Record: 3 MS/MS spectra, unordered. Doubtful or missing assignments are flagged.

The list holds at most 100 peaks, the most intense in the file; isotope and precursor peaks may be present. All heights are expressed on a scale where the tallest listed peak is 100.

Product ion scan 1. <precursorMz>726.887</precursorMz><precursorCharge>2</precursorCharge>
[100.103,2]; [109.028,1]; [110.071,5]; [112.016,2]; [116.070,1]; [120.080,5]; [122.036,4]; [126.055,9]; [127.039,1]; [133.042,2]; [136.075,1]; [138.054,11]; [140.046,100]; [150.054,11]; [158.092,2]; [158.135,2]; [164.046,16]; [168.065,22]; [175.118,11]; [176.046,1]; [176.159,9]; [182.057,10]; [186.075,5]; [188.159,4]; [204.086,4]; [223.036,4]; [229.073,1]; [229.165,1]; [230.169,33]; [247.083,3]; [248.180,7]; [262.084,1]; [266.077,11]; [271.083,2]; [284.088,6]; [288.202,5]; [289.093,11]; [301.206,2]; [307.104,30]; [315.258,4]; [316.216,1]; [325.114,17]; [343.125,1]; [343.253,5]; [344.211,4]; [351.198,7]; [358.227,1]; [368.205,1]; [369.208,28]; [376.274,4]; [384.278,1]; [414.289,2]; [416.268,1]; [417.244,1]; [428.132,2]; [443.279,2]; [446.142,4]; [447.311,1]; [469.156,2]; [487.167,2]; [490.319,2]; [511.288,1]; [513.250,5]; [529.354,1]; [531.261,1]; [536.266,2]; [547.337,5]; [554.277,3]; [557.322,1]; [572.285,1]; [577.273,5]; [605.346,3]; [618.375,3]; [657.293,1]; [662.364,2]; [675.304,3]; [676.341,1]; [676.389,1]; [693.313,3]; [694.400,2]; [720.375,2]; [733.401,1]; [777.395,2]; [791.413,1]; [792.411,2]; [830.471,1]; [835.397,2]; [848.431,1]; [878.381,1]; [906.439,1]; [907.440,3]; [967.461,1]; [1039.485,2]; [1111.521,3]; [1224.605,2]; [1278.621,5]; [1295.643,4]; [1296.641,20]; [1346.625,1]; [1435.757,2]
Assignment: [+229.1629]-IFDDDGNK[+229.1629]A (prob. 0.80)
Peak annotations:
- 120.08: Imm-F
- 230.17: cleaved tag
- 315.26: a(1)
- 343.25: b(1)
- 447.31: y(2)
- 490.32: b(2)
- 605.35: b(3)
- 618.38: y(4)
- 720.38: b(4)
- 733.40: y(5)
- 835.40: b(5)
- 848.43: y(6)

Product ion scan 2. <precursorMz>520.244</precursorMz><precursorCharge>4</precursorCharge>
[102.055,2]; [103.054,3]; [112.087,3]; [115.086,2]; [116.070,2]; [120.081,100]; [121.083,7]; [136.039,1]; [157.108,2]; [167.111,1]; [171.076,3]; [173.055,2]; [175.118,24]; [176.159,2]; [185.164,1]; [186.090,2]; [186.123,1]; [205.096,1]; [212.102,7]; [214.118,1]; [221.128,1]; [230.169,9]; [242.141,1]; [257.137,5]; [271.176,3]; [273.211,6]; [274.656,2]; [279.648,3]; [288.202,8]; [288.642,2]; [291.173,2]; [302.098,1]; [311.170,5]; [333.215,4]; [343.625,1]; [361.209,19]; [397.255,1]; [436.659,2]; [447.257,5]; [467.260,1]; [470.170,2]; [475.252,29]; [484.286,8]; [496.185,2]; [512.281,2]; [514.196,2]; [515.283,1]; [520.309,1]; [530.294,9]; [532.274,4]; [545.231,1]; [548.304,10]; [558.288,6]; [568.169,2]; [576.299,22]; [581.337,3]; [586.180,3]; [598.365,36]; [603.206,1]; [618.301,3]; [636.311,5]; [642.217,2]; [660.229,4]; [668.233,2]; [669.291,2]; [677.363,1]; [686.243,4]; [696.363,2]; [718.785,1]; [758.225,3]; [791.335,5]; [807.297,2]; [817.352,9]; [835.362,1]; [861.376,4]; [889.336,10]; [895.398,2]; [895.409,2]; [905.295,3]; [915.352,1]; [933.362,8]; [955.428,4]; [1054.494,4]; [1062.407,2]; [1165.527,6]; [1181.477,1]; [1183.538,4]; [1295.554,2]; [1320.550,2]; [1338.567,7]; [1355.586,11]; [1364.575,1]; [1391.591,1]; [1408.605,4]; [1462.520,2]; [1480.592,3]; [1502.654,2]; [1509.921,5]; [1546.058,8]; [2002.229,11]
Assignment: [+229.1629]-MNTFGDEVFGDPNVLR and a calcium ion in place of two protons (+37.947 Da), position not fixed by the fragments (prob. 0.90)
Peak annotations:
- 102.06: Imm-E
- 112.09: Imm-R-17
- 120.08: Imm-F
- 121.08: Imm-F 13C
- 157.11: y(1)-18
- 173.06: int. GD
- 175.12: y(1)
- 186.12: int. NV-28
- 205.10: int. FG
- 212.10: int. PN
- 214.12: int. NV
- 230.17: cleaved tag
- 271.18: y(2)-17
- 288.20: y(2)
- 291.17: y(5)-17^2
- 302.10: int. GDE
- 311.17: int. PNV
- 333.22: a(1)
- 361.21: b(1)
- 447.26: a(2)
- 475.25: b(2)
- 484.29: y(4)-17
- 548.30: a(3)
- 558.29: b(3)-18
- 576.30: b(3)
- 581.34: y(5)-17
- 598.37: y(5)
- 669.29: y(12)-18^2
- 791.34: y(7)-17
- 895.41: b(6)
- 955.43: y(8)
- 1054.49: y(9)
- 1165.53: y(10)-18
- 1183.54: y(10)
- 1338.57: y(12)-17
- 1355.59: y(12)
- 1480.59: b(11)
- 1502.65: y(13)

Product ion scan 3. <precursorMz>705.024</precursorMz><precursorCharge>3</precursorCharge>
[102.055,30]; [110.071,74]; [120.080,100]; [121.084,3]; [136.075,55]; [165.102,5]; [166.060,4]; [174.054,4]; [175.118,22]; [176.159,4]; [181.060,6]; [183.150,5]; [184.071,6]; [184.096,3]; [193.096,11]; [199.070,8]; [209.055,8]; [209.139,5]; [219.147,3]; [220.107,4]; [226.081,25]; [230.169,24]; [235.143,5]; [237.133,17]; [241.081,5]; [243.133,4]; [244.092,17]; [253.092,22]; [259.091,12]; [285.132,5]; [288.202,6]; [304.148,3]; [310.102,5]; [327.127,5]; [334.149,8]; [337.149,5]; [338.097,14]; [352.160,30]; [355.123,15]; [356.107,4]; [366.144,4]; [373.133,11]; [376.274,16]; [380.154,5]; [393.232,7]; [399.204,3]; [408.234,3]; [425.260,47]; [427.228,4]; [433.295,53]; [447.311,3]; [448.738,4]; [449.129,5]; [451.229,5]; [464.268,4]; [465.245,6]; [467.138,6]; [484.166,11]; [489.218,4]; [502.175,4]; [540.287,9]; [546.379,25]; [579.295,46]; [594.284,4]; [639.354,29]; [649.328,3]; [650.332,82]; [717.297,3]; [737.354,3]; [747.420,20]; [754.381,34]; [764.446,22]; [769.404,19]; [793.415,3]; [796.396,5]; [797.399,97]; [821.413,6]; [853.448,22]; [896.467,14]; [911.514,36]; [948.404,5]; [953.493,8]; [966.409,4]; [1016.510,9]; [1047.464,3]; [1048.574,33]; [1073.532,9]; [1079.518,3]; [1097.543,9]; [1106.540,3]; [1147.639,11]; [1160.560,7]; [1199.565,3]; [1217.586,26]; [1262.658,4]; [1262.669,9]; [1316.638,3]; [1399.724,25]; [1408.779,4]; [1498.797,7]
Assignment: [+229.1629]-YADAFVGSGYVDVDHIR (prob. 0.75)
Peak annotations:
- 110.07: Imm-H
- 120.08: Imm-F
- 121.08: Imm-F 13C
- 136.08: Imm-Y
- 175.12: y(1)
- 230.17: cleaved tag
- 253.09: int. DH
- 288.20: y(2)
- 352.16: int. VDH
- 393.23: b(1)
- 408.23: y(3)-17
- 425.26: y(3)
- 427.23: y(7)^2
- 464.27: b(2)
- 465.25: int. VDHI
- 540.29: y(4)
- 579.30: b(3)
- 639.35: y(5)
- 650.33: b(4)
- 737.35: y(6)-17
- 754.38: y(6)
- 769.40: a(5)
- 797.40: b(5)
- 853.45: y(7)
- 896.47: b(6)
- 953.49: b(7)
- 1016.51: y(8)
- 1073.53: y(9)
- 1097.54: b(9)
- 1160.56: y(10)
- 1199.57: y(11)-18
- 1217.59: y(11)

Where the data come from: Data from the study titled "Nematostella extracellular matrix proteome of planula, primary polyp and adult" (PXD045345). Origin (species): Nematostella vectensis. For digestion, trypsin was used. Instrument | Q Exactive.